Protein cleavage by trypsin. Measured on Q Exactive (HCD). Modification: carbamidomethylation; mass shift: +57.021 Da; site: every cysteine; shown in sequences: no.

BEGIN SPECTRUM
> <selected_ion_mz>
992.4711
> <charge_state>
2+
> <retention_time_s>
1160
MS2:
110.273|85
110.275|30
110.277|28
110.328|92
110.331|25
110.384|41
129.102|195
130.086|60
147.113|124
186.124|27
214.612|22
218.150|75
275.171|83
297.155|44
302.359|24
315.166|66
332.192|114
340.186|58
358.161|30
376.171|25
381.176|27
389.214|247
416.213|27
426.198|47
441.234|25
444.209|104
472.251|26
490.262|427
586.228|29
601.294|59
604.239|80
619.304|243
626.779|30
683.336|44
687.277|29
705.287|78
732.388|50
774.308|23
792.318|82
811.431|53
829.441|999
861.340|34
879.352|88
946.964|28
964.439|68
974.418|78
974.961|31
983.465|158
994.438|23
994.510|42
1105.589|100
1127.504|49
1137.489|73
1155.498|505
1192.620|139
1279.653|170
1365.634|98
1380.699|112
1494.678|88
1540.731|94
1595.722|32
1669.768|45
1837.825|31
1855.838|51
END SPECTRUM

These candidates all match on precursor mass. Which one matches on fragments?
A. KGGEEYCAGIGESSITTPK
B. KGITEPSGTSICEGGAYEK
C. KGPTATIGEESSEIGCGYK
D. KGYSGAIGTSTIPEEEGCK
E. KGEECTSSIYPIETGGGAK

Answer: E, KGEECTSSIYPIETGGGAK.

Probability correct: 99%
Annotation: 829.441 y9, 1155.498 b10, 490.262 y6, 389.214 y5, 619.304 y7, 129.102 y1-18, 1279.653 y13, 983.465 prec-18^2, 1192.620 y12, 147.113 y1, 332.192 y4, 1380.699 y14, 444.209 b4, 1105.589 y11, 1365.634 b12, 1540.731 y15, 1494.678 b13, 879.352 b8, 275.171 y3, 792.318 b7, 604.239 b5, 705.287 b6, 974.418 b9-18, 218.150 y2, 1137.489 b10-18, 315.166 b3, 130.086 y1-17, 601.294 y7-18, 340.186 int. PIE, 811.431 y9-18, 1855.838 y18, 732.388 y8, 1127.504 a10, 426.198 b4-18, 1669.768 y16, 297.155 b3-18, 861.340 b8-18, 1595.722 b14, 1837.825 b18, 626.779 b11^2, 586.228 b5-18, 687.277 b6-18, 186.124 b2, 416.213 a4, 472.251 y6-18, 441.234 int. PIET, 774.308 b7-18